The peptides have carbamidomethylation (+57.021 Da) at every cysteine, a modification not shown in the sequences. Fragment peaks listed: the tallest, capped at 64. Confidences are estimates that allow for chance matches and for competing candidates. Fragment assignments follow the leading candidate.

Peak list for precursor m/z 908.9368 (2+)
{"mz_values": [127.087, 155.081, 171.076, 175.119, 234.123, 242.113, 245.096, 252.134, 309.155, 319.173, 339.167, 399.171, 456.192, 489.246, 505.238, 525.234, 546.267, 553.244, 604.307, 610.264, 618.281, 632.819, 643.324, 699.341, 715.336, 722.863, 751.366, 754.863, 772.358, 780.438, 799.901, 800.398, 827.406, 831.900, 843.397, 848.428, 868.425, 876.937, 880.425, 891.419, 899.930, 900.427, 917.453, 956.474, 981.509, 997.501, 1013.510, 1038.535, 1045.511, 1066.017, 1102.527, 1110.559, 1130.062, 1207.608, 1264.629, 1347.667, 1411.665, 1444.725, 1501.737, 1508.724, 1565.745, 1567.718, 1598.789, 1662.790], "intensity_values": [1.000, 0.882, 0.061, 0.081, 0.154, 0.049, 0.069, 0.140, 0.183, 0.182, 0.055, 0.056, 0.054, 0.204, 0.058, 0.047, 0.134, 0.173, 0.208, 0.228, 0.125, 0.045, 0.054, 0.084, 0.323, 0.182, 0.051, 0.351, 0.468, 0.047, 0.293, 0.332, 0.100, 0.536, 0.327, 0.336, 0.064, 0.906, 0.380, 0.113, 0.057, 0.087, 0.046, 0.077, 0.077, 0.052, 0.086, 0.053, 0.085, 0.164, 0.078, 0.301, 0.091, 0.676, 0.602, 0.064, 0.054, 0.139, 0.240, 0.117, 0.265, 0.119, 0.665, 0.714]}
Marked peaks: 127.087 a2, 876.937 precursor-CH4SO++, 155.081 b2, 1662.790 y18, 1207.608 y13, 1598.789 y18-CH4SO, 1264.629 y14, 831.900 y18++, 772.358 y8, 880.425 y19++, 754.863 y16++, 848.428 y19-CH4SO++, 800.398 y18-CH4SO++ iso1, 843.397 y9, 715.336 y7, 1110.559 y12, 799.901 y18-CH4SO++, 1565.745 y17, 1501.737 y17-CH4SO, 610.264 b7, 604.307 y13++, 489.246 b6-CH4SO, 309.155 b4, 319.173 y3, 722.863 y16-CH4SO++, 553.244 b6, 234.123 b3-H2O, 252.134 b3, 1444.725 y16-CH4SO, 546.267 b7-CH4SO, 618.281 y6, 1567.718 b18-H2O, 1508.724 y16, 900.427 precursor-NH3++, 1013.510 y11, 1045.511 b12, 175.119 y1, 1102.527 b13, 956.474 y10, 245.096 int. PM(+15.99), 1347.667 y15-CH4SO, 171.076 int. P(+15.99)G, 505.238 y5, 899.930 precursor-H2O++, 399.171 int. PGPM(+15.99), 339.167 int. AGPP(+15.99), 456.192 int. PGPM(+15.99)G, 1411.665 y15, 643.324 b8-CH4SO, 1038.535 b13-CH4SO, 632.819 y14++
Peptide: GPPGPM(+15.99)GPPGLAGPP(+15.99)GESGR [likely] or GPPGP(+15.99)MGPPGLAGPP(+15.99)GESGR [long shot]
Protein's organism: Homo sapiens

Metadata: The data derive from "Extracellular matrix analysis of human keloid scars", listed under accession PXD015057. The sample under study is from Homo sapiens. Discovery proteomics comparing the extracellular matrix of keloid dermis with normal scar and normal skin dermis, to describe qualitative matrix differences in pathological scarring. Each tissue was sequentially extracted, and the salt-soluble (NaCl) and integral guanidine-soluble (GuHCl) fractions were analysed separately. enzyme=trypsin. The mass spectrometer was Q Exactive.